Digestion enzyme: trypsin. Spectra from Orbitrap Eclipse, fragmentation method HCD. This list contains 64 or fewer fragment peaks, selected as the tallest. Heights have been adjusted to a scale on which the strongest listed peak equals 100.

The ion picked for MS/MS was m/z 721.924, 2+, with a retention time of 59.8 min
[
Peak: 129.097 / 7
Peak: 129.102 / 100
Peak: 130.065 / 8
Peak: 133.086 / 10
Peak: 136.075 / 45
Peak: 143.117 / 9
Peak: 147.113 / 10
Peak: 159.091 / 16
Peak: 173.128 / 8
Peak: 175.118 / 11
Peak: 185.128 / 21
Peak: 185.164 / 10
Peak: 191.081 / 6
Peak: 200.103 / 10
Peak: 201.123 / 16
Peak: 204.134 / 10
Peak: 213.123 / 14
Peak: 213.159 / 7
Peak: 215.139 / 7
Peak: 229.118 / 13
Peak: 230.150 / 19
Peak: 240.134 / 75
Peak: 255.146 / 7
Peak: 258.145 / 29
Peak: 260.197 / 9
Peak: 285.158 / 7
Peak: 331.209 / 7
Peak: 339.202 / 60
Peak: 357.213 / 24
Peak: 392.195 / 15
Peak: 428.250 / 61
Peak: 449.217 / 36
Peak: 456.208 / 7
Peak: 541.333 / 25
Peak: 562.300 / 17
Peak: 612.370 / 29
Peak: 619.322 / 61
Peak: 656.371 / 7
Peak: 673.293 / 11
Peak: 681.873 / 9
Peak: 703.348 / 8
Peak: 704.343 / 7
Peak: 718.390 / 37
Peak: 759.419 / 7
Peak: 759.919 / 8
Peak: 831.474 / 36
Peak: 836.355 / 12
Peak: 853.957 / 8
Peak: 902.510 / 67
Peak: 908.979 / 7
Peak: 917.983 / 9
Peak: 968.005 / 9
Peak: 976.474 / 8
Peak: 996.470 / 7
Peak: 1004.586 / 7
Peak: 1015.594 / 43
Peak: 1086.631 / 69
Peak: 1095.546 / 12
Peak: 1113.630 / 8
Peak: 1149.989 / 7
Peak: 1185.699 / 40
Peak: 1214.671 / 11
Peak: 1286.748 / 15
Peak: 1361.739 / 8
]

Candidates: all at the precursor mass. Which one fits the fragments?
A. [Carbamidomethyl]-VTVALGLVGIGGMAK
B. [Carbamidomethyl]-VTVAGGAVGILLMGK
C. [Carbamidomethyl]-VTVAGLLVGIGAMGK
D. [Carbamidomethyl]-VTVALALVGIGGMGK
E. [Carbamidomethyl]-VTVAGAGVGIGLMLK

D; [Carbamidomethyl]-VTVALALVGIGGMGK.

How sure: probable, 85%
Assignments: 129.102 a_1, 147.113 y_1, 173.128 internal-TV-CO, 185.128 internal-AL, 185.164 internal-LV-CO, 201.123 internal-TV, 204.134 y_2, 213.159 internal-LV, 230.150 a_2, 240.134 b_2-H2O, 258.145 b_2, 339.202 b_3-H2O, 357.213 b_3, 392.195 y_4, 428.250 b_4, 449.217 y_5, 541.333 b_5, 562.300 y_6, 612.370 b_6, 619.322 y_7, 718.390 y_8, 831.474 y_9, 902.510 y_10, 1015.594 y_11, 1086.631 y_12, 1185.699 y_13, 1286.748 y_14